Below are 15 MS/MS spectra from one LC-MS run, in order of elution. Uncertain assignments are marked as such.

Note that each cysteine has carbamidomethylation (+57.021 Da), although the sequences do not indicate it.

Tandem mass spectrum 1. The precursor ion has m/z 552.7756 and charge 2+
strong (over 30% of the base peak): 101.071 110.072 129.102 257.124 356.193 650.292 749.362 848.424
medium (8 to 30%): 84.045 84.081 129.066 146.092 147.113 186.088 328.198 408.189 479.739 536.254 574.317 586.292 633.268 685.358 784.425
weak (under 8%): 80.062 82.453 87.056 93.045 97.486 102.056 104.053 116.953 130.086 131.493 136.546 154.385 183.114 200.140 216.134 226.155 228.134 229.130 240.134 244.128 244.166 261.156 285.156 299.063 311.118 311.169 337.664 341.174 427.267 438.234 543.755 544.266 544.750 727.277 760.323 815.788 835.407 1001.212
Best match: AGQVVNQM[+15.9949]NK
Posterior probability: 99%
Competing matches: -
Elemental formula: C44H77N15O16S; Share of listed intensity explained: 75%
Ion assignments:
84.045 → imm. Q-NH3
84.081 → imm. K-NH3
87.056 → imm. N
101.071 → a2
104.053 → imm. M
129.066 → b2
129.102 → y1-H2O
130.086 → y1-NH3
147.113 → y1
186.088 → internal-GQ
200.140 → internal-QV-CO
228.134 → internal-QV
229.130 → a3
244.128 → y2-NH3
257.124 → b3
261.156 → y2
285.156 → internal-GQV
328.198 → a4
356.193 → b4
408.189 → y3
438.234 → b5-NH3
536.254 → y4
544.266 → precursor-NH3²⁺
586.292 → y5-CH4SO
633.268 → y5-NH3
650.292 → y5
685.358 → y6-CH4SO
749.362 → y6
848.424 → y7

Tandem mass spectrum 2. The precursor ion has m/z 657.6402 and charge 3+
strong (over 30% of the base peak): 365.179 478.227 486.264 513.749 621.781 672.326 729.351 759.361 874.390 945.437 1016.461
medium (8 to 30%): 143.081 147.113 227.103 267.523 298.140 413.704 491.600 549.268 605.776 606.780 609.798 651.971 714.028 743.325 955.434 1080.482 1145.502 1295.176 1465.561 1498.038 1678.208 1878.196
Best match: RKAEEDPEAADSGEPQNK
Posterior probability: 99%
Competing matches: -
Elemental formula: C79H127N25O34; Share of listed intensity explained: 87%
Ion assignments:
143.081 → internal-AA
147.113 → y1
227.103 → internal-PE
298.140 → internal-PEA
365.179 → b6²⁺
413.704 → b7²⁺
478.227 → b8²⁺
486.264 → y4
513.749 → b9²⁺
549.268 → b10²⁺
606.780 → b11²⁺
621.781 → y12²⁺
651.971 → precursor-NH3³⁺
672.326 → y6
729.351 → b6
743.325 → b14²⁺
759.361 → y7
874.390 → y8
945.437 → y9
955.434 → b8
1016.461 → y10
1080.482 → b10-NH3
1145.502 → y11

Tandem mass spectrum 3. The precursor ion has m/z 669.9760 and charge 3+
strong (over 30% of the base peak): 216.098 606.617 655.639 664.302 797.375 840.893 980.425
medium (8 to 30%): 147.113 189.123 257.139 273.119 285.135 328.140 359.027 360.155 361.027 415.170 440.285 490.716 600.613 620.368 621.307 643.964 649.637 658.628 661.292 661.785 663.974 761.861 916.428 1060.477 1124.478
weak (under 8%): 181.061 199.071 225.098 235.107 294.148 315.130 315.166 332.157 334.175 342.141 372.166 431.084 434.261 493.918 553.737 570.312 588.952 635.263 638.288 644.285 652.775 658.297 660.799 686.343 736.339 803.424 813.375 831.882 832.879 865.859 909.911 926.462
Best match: [+43.0058]-FHSASASRNEGGNSESSLK
Posterior probability: 90%
Competing matches: -
Elemental formula: C80H126N28O33; Share of listed intensity explained: 36%
Ion assignments:
147.113 → y1
328.140 → b2
415.170 → b3
434.261 → y4
606.617 → y18³⁺
663.974 → precursor-H2O³⁺
664.302 → precursor-NH3³⁺
761.861 → y15²⁺
797.375 → y16²⁺
831.882 → y17-H2O²⁺
840.893 → y17²⁺
865.859 → b17-H2O²⁺

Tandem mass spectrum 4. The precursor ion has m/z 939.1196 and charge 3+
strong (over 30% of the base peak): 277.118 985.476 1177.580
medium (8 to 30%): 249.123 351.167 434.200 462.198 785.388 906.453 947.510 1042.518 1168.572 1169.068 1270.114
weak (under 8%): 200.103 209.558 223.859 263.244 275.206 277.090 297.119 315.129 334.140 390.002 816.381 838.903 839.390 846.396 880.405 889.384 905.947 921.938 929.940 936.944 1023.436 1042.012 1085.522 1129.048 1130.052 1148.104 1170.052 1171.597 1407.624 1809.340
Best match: FEGQPSSLPLENETDSHPSSSNTVKK
Posterior probability: 90%
Competing matches: -
Elemental formula: C119H187N33O46; Share of listed intensity explained: 71%
Ion assignments:
249.123 → a2
275.206 → y2
277.118 → b2
297.119 → internal-EGQ-H2O
315.129 → internal-EGQ
334.140 → b3
434.200 → a4
462.198 → b4
846.396 → b8
880.405 → y16²⁺
936.944 → y17²⁺
947.510 → y9
985.476 → y18²⁺
1042.012 → y19²⁺
1085.522 → y20²⁺
1129.048 → y21²⁺
1169.068 → y22-NH3²⁺
1171.597 → y11
1177.580 → y22²⁺
1270.114 → y24²⁺

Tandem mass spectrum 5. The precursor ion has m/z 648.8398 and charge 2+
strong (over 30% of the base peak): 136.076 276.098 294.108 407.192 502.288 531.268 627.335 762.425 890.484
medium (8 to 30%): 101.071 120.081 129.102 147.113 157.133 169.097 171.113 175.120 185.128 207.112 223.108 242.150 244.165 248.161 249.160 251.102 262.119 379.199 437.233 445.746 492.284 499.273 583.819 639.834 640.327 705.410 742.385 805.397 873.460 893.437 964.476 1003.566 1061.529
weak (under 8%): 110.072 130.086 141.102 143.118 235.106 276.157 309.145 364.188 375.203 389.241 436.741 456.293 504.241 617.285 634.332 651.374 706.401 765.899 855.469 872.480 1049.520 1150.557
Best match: [+43.0058]-SYIQGGRPFTK
Posterior probability: 99%
Competing matches: -
Elemental formula: C58H89N17O17; Share of listed intensity explained: 66%
Ion assignments:
101.071 → imm. Q
120.081 → imm. F
129.102 → y1-H2O
130.086 → y1-NH3
136.076 → imm. Y
147.113 → y1
242.150 → internal-IQ
248.161 → y2
276.098 → b2-H2O
294.108 → b2
379.199 → a3
407.192 → b3
436.741 → y8-H2O²⁺
437.233 → y8-NH3²⁺
445.746 → y8²⁺
492.284 → y4
502.288 → y9²⁺
583.819 → y10²⁺
639.834 → precursor-H2O²⁺
640.327 → precursor-NH3²⁺
705.410 → y6
762.425 → y7
805.397 → b7
872.480 → y8-H2O
873.460 → y8-NH3
890.484 → y8
1003.566 → y9
1049.520 → b9
1150.557 → b10

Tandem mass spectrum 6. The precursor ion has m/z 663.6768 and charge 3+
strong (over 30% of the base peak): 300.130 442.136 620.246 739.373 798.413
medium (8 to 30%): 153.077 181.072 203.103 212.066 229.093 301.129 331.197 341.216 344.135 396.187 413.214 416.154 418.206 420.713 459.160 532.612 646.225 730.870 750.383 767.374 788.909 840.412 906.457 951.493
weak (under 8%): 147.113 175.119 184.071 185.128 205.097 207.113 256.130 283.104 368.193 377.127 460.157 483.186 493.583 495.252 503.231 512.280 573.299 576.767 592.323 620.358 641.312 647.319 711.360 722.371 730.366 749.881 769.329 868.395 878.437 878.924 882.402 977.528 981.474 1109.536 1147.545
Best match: NNALVPGTIQVN[+0.9840]GHGGQPSK
Posterior probability: 99%
Competing matches: -
Elemental formula: C84H137N27O29; Share of listed intensity explained: 39%
Ion assignments:
147.113 → y1
212.066 → b2-NH3
229.093 → b2
256.130 → internal-PGT
283.104 → b3-NH3
300.130 → b3
331.197 → y3
341.216 → internal-IQV
396.187 → b4-NH3
413.214 → b4
495.252 → b5-NH3
512.280 → b5
573.299 → y6
730.366 → y15-H2O²⁺
739.373 → y15²⁺
750.383 → b8-NH3
767.374 → y8
788.909 → y16²⁺
878.437 → b18²⁺
882.402 → y9
981.474 → y10
1109.536 → y11

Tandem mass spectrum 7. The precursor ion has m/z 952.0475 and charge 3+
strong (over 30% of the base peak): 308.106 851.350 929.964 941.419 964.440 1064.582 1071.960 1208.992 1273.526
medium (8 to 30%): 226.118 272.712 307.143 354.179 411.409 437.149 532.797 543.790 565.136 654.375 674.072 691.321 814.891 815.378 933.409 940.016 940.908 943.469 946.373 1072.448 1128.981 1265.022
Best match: FCECDNFNCDRSNGLICGGNGVCK via the M+1 peak
Posterior probability: 90%
Competing matches: -
Elemental formula: C112H173N37O41S5; Share of listed intensity explained: 44%
Ion assignments:
307.143 → y2
308.106 → b2
437.149 → b3
565.136 → internal-CECD
691.321 → y7
851.350 → y8
940.908 → y17²⁺
964.440 → y9
1128.981 → y20²⁺
1208.992 → y21²⁺
1273.526 → y22²⁺

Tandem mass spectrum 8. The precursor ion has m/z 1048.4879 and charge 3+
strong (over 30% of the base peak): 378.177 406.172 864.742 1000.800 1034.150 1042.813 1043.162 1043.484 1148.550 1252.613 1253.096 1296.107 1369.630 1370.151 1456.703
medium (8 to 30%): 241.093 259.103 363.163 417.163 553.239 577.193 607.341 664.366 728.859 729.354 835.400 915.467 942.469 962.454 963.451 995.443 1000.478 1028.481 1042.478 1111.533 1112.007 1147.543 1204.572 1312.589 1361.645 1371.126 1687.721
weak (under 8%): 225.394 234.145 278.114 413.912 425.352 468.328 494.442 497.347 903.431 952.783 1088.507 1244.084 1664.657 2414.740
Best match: [+43.0058]-TNFFSPGEHSNPSNKPTVEDNHGPYISK
Posterior probability: 90%
Competing matches: -
Elemental formula: C137H199N39O47; Share of listed intensity explained: 40%
Ion assignments:
234.145 → y2
241.093 → b2-H2O
259.103 → b2
378.177 → a3
406.172 → b3
553.239 → b4
607.341 → y5
664.366 → y6
728.859 → y13²⁺
729.354 → y13²⁺ iso1
915.467 → y8
962.454 → y26³⁺
1042.478 → precursor-H2O³⁺
1042.813 → precursor-NH3³⁺
1244.084 → y23-NH3²⁺
1296.107 → y24²⁺
1369.630 → y25²⁺
1456.703 → y13

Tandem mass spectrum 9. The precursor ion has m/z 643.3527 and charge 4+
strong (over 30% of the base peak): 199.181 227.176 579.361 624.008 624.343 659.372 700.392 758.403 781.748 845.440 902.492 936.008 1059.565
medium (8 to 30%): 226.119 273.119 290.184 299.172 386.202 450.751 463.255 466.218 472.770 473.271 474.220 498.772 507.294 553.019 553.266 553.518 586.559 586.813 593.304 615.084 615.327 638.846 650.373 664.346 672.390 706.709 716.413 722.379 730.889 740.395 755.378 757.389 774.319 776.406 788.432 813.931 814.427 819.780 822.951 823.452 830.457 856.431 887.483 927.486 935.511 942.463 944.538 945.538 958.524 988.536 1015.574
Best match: LLAHQHPQAINQQFLNHPPIPR via the M+1 peak
Posterior probability: 90%
Competing matches: -
Elemental formula: C117H181N37O29; Share of listed intensity explained: 59%
Ion assignments:
199.181 → a2
226.119 → internal-PQ
227.176 → b2
290.184 → y5²⁺
299.172 → internal-AIN
463.255 → b8²⁺
474.220 → internal-AHQH
498.772 → b9²⁺
579.361 → y5
586.559 → y20⁴⁺
586.813 → y20⁴⁺ iso1
624.008 → y16³⁺
624.343 → y16³⁺ iso1
638.846 → precursor-NH3⁴⁺
664.346 → b17³⁺
672.390 → a6
700.392 → b6
716.413 → y6
722.379 → y12-NH3²⁺
730.889 → y12²⁺
740.395 → b13²⁺
781.748 → y20³⁺
813.931 → b14²⁺
814.427 → y14-NH3²⁺
822.951 → y14²⁺
823.452 → y14²⁺ iso1
830.457 → y7
927.486 → b16²⁺
935.511 → y16²⁺
936.008 → y16²⁺ iso1
1059.565 → y18-NH3²⁺

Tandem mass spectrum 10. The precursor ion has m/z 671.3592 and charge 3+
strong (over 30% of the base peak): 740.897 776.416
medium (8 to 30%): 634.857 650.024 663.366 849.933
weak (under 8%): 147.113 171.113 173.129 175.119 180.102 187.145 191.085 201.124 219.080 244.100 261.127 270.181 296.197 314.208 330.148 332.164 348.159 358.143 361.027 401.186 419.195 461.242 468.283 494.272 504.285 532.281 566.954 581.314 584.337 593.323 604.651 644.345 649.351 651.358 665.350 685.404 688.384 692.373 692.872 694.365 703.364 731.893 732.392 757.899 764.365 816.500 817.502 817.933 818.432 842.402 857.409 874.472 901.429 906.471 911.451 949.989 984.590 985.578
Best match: LSLM[+15.9949]APDTPAGTPLSGVGRR
Posterior probability: 90%
Competing matches: -
Elemental formula: C85H146N26O28S; Share of listed intensity explained: 79%
Ion assignments:
173.129 → a2
175.119 → y1
191.085 → internal-M[+15.9949]A-CO
201.124 → b2
219.080 → internal-M[+15.9949]A
261.127 → internal-LM[+15.9949]
296.197 → b3-H2O
314.208 → b3
330.148 → internal-SLM[+15.9949]-H2O
332.164 → internal-LM[+15.9949]A
348.159 → internal-SLM[+15.9949]
419.195 → internal-SLM[+15.9949]A
461.242 → b4
468.283 → b5-CH4SO
504.285 → a5
532.281 → b5
584.337 → y12²⁺
604.651 → y18³⁺
634.857 → y13²⁺
650.024 → precursor-CH4SO³⁺
665.350 → precursor-H2O³⁺
692.373 → y14²⁺
692.872 → y14²⁺ iso1
731.893 → y15-H2O²⁺
732.392 → y15-NH3²⁺
740.897 → y15²⁺
776.416 → y16²⁺
817.933 → y17-CH4SO²⁺
818.432 → y17-CH4SO²⁺ iso1
849.933 → y17²⁺
874.472 → y18-CH4SO²⁺
906.471 → y18²⁺
949.989 → y19²⁺

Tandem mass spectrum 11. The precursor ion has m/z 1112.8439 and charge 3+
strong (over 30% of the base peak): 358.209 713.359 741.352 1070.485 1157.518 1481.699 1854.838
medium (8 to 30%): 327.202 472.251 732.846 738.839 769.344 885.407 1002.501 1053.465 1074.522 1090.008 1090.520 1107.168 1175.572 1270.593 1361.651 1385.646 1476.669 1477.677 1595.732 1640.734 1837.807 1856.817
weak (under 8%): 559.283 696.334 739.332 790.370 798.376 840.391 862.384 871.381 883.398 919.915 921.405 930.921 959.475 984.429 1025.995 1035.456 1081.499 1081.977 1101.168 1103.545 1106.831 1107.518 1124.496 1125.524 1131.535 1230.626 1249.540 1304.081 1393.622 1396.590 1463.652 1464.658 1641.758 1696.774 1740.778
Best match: LNVFKNDQDTWDYTNPNLSGQGDPGSNPNK via the M+1 peak
Posterior probability: 90%
Competing matches: -
Elemental formula: C143H211N41O52; Share of listed intensity explained: 78%
Ion assignments:
327.202 → b3
358.209 → y3
472.251 → y4
559.283 → y5
696.334 → y7-NH3
713.359 → y7
732.846 → y15-NH3²⁺
738.839 → b12²⁺
741.352 → y15²⁺
798.376 → y16²⁺
840.391 → y17-NH3²⁺
862.384 → b14-NH3²⁺
885.407 → y9
1053.465 → y11-NH3
1070.485 → y11
1074.522 → b9
1081.499 → b18-NH3²⁺
1090.008 → b18²⁺
1106.831 → precursor-NH3³⁺
1107.168 → precursor-NH3³⁺ iso1
1157.518 → y12
1175.572 → b10
1270.593 → y13
1361.651 → b11
1464.658 → y15-NH3
1476.669 → b12
1477.677 → b12 iso1
1481.699 → y15
1595.732 → y16
1696.774 → y17
1740.778 → b14
1837.807 → b15-NH3
1854.838 → b15

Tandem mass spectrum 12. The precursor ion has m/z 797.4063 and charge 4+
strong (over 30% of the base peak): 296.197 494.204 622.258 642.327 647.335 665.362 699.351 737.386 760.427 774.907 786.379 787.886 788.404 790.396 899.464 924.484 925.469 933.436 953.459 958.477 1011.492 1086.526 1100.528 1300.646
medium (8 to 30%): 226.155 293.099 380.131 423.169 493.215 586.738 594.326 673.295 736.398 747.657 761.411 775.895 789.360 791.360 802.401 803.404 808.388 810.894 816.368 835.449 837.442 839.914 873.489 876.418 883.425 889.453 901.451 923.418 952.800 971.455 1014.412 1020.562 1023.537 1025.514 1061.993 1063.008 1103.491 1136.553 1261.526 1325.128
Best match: LSIPKPNLNSTGVNMM[+15.9949]SSVHLQQNNYGVK
Posterior probability: 80%
Competing matches: LSIPKPNLNSTGVNM[+15.9949]MSSVHLQQNNYGVK (5%)
Same sequence; the site is what is uncertain.
Ion assignments, assuming the first:
296.197 → b3-H2O
737.386 → y13²⁺
774.907 → b15-H2O²⁺
810.894 → y14²⁺
876.418 → y15²⁺
883.425 → y24³⁺
933.436 → y16²⁺
958.477 → y26³⁺
1011.492 → y18²⁺
1061.993 → y19²⁺

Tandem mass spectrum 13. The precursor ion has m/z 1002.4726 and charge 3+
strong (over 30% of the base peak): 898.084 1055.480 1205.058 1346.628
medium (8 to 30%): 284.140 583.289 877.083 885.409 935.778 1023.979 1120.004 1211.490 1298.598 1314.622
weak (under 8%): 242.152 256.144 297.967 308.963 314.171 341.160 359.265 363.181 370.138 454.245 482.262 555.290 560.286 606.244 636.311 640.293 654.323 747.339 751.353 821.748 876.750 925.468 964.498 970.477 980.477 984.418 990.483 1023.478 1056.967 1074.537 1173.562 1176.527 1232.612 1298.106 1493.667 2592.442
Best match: EALPWGLEPQDVQSSDEM[+15.9949]RSPEGYLR
Posterior probability: 90%
Competing matches: -
Elemental formula: C129H197N35O46S; Share of listed intensity explained: 70%
Ion assignments:
314.171 → b3
341.160 → internal-PWG
454.245 → internal-LPWG
583.289 → internal-PWGLE
636.311 → b6-H2O
654.323 → b6
885.409 → y15²⁺
898.084 → y23³⁺
935.778 → y24³⁺
1023.478 → y18-CH4SO²⁺
1055.480 → y18²⁺
1120.004 → y19²⁺
1176.527 → y20²⁺
1205.058 → y21²⁺
1298.106 → y22²⁺
1298.598 → y22²⁺ iso1
1314.622 → y23-CH4SO²⁺
1346.628 → y23²⁺

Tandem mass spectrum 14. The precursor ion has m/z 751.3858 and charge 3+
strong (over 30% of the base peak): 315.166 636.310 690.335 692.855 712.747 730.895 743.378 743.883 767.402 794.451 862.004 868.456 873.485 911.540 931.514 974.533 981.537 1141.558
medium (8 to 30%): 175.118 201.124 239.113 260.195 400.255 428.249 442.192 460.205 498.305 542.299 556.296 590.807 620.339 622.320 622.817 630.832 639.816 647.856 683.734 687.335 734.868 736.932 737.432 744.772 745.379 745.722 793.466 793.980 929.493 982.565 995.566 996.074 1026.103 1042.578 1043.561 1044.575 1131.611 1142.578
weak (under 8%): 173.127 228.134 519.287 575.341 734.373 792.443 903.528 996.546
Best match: RLLDFLDTHCITFTTAATR
Posterior probability: 99%
Competing matches: -
Elemental formula: C99H158N28O30S; Share of listed intensity explained: 45%
Ion assignments:
175.118 → y1
239.113 → internal-TH
498.305 → b4
519.287 → y5
556.296 → b9²⁺
620.339 → y6
636.310 → b10²⁺
639.816 → y11²⁺
690.335 → y12²⁺
692.855 → b11²⁺
734.373 → b12-H2O²⁺
734.868 → b12-NH3²⁺
743.378 → b12²⁺
743.883 → b12²⁺ iso1
745.379 → precursor-H2O³⁺
745.722 → precursor-NH3³⁺
767.402 → y7
868.456 → y8
873.485 → b7
974.533 → b8
981.537 → y9
1141.558 → y10

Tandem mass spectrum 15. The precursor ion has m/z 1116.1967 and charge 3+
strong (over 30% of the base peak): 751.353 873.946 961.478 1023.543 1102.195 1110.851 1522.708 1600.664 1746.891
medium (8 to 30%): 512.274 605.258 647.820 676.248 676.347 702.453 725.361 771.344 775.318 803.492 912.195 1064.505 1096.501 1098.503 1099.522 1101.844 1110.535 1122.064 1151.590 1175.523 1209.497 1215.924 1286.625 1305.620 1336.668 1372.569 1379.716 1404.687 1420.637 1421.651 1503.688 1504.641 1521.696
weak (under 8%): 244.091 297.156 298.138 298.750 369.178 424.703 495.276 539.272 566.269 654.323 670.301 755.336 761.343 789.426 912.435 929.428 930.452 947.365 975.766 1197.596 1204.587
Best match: [+43.0058]-NSMYHVGDYVYVEPAEANLQPHIVCIER
Posterior probability: 90%
Competing matches: -
Elemental formula: C147H220N40O46S2; Share of listed intensity explained: 45%
Ion assignments:
298.138 → internal-EPA
369.178 → internal-PAEA
512.274 → y8²⁺
605.258 → b10²⁺
676.248 → b5
676.347 → y5
775.318 → b6
789.426 → y6
873.946 → y15²⁺
947.365 → b8
1023.543 → y8
1098.503 → b19²⁺
1110.535 → precursor-NH3³⁺
1151.590 → y9
1209.497 → b10
1286.625 → y22²⁺
1372.569 → b11
1404.687 → y24²⁺
1600.664 → b13
1746.891 → y15

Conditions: Organism: Homo sapiens. Recorded for this sample: strain: U2OS; treatment: untreated; time: 0 h; extract: His10-SUMO-2 conjugate purification (denaturing). Proteins were digested with trypsin. The fragments were produced by HCD.